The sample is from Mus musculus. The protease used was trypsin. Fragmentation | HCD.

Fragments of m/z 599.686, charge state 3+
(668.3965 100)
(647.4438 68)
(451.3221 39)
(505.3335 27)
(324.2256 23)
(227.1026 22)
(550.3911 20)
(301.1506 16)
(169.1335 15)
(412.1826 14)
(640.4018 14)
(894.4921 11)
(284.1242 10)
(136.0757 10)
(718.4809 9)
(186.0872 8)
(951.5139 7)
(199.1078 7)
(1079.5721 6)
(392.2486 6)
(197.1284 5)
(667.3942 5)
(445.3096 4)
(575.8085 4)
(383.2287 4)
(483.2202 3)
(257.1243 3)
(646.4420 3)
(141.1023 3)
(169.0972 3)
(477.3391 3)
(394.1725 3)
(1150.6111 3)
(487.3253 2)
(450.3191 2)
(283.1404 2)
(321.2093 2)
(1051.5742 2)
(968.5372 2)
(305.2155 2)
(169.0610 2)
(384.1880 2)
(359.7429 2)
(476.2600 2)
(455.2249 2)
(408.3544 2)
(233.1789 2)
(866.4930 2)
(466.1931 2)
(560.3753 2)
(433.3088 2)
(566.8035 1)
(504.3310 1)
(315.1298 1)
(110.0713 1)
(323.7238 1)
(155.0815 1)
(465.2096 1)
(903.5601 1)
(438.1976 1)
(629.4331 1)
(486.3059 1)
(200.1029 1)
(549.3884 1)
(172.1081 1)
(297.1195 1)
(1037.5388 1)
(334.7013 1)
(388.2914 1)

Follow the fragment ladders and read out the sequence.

The precursor has m/z 599.686 and charge 3+, which gives a neutral mass of 1796.036 Da.

Reading from the C-terminal end, the y series starts at water plus a proton (19.018):
y1 451.3221: +432.3043 = K(+304.21)
y2 550.3911: +99.0690 = V
y3 647.4438: +97.0527 = P
y4 718.4809: +71.0371 = A
y6 903.5601: +185.0792 = a gap that could be A + N, or G + Q
Mass difference, last y ion to MH+: 893.48 = unidentified residues

Here is the b series, read from the N-terminus and starting from a proton (1.007):
b1 392.2486: +391.2413 = S with the terminal +304.21
b2 505.3335: +113.0849 = L/I
b3 668.3965: +163.0630 = Y
b5 894.4921: +226.0956 = a gap that could be E + P
b6 951.5139: +57.0218 = G
b7 1079.5721: +128.0582 = Q
b8 1150.6111: +71.0390 = A
Last b ion to whole peptide (MH+, less water): 628.42 = unidentified residues

Combined: (+304.21)-SLY<gap 226.0956>GQAPVK(+304.21). These steps give only the mass of each gap. Mass does not tell L from I, so L stands for either.

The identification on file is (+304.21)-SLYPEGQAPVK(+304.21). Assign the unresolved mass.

226.0956: PE, 226.095 by calculation
Peptide mass: 1796.033 Da (calculated).

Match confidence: 99%
Ion assignments:
b3 668.3965
y3 647.4438
y1 451.3221
b2 505.3335
y3^2 324.2256
int. PE 227.1026
y2 550.3911
int. PV-CO 169.1335
int. PEGQ 412.1826
a3 640.4018
b5 894.4921
int. PEG 284.1242
immonium Y 136.0757
y4 718.4809
int. GQ 186.0872
b6 951.5139
int. PE-CO 199.1078
b7 1079.5721
b1 392.2486
int. PV 197.1284
int. PEGQA 483.2202
int. GQA 257.1243
int. AP-CO 141.1023
int. AP 169.0972
a2 477.3391
b8 1150.6111
b2-H2O 487.3253
a7 1051.5742
cleaved tag 305.2155
y4^2 359.7429
a5 866.4930
y1-H2O 433.3088
int. EGQ 315.1298
y6 903.5601
y3-H2O 629.4331
int. QA 200.1029
int. QA-CO 172.1081
int. EGQ-H2O 297.1195